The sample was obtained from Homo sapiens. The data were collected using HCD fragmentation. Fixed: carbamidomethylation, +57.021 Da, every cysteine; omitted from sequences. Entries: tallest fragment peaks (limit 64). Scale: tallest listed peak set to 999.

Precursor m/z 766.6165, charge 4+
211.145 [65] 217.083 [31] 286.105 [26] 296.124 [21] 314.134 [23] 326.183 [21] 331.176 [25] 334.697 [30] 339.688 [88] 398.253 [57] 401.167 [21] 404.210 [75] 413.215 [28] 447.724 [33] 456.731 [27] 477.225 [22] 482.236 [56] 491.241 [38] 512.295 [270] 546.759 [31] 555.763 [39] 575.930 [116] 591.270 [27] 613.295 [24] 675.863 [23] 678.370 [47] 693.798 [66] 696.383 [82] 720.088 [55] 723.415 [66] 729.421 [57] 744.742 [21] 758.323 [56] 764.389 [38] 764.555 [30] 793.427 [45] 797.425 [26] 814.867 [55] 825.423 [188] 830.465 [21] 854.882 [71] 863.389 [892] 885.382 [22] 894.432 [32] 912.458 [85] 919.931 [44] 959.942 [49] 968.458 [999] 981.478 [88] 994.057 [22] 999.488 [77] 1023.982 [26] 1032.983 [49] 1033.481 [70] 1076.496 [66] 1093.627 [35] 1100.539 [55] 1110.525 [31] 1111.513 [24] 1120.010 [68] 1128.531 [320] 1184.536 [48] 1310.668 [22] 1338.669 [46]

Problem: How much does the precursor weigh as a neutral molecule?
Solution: Evaluating 4 × (m/z − 1.00728) gives 3062.437 Da.

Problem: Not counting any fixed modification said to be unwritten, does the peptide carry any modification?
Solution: No, there is none to report.

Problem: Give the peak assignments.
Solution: y4 = 477.225, y5 = 591.270, y7 = 885.382, y11(2+) = 693.798, y12(2+) = 758.323, y13(2+) = 814.867, y14(2+) = 863.389, y14(3+) = 575.930, y15(2+) = 919.931, y16(2+) = 968.458, y17(2+) = 1032.983, y18(2+) = 1076.496, y19(2+) = 1120.010, y20(2+) = 1184.536, b3 = 398.253, b4 = 512.295, b6 = 696.383, b7 = 825.423, b7(2+) = 413.215, b8 = 912.458, b8(2+) = 456.731, b9 = 999.488, b10 = 1128.531, b11(2+) = 613.295, b12 = 1338.669, y14-NH3(2+) = 854.882, y16-NH3(2+) = 959.942, y17-H2O(2+) = 1023.982, b6-H2O = 678.370, b6-H2O(2+) = 339.688, b7-H2O(2+) = 404.210, b8-H2O(2+) = 447.724, b9-H2O = 981.478, b9-H2O(2+) = 491.241, b10-H2O = 1110.525, b10-NH3 = 1111.513, b10-H2O(2+) = 555.763, a7 = 797.425, a10 = 1100.539, a12 = 1310.668, PI internal = 211.145, SE internal = 217.083, PSE-H2O internal = 296.124, PSE internal = 314.134, PSES internal = 401.167, y17(2+) 13C = 1033.481

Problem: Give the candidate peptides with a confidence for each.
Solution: RLQNPSESSEPIPLESREEYMNGMNR
Conf.: high